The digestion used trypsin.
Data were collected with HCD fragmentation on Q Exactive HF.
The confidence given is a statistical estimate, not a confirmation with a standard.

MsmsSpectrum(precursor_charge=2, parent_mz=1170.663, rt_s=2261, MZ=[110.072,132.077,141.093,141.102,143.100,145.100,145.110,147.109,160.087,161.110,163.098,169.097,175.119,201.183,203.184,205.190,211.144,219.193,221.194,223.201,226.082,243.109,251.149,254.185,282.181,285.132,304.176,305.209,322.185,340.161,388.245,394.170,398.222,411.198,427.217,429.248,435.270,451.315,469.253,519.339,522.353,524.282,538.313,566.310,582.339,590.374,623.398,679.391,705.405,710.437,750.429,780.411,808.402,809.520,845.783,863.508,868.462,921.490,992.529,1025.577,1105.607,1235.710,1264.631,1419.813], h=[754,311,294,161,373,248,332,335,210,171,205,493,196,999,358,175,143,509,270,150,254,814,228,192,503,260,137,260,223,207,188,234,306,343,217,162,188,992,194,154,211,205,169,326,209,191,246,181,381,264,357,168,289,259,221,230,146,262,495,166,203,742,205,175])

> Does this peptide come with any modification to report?
Yes. Present: an iTRAQ 8-plex tag on K19.

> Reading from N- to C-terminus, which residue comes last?
Lysine, symbol K.

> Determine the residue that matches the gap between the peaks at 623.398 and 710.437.
The gap comes to 87.039. The residue that fits is serine (S), residue mass 87.032.

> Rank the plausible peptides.
1) NQPAIFHLAIPITDVSTAK(itraq8) | very high

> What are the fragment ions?
y1+: 451.315
b2+: 243.109
H immonium: 110.072
y9+: 1235.710
internal PAI: 282.181
b9+: 992.529
b4+: 411.198
internal PAIFH: 566.310
b7+: 808.402
y4+: 710.437
b8+: 921.490
intact tag: 305.209
b2-NH3+: 226.082
y3+: 623.398
b4-NH3+: 394.170
internal HLA: 322.185
internal PITD: 427.217
y2+: 522.353
b3+: 340.161
b5+: 524.282
b10+: 1105.607
internal AIFH: 469.253
internal HLAI: 435.270
internal PAIFHL: 679.391
y11+: 1419.813
a7+: 780.411
y7+: 1025.577
internal PAIF: 429.248

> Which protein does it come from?
Glyoxalase family protein (MAE_42340, B0JS98), residues 2 to 20.

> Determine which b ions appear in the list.
b2, b3, b4, b5, b7, b8, b9 and b10.

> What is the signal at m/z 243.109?
The ion b2+ accounts for m/z 243.109: the first 2 residues (NQ), charge 1+.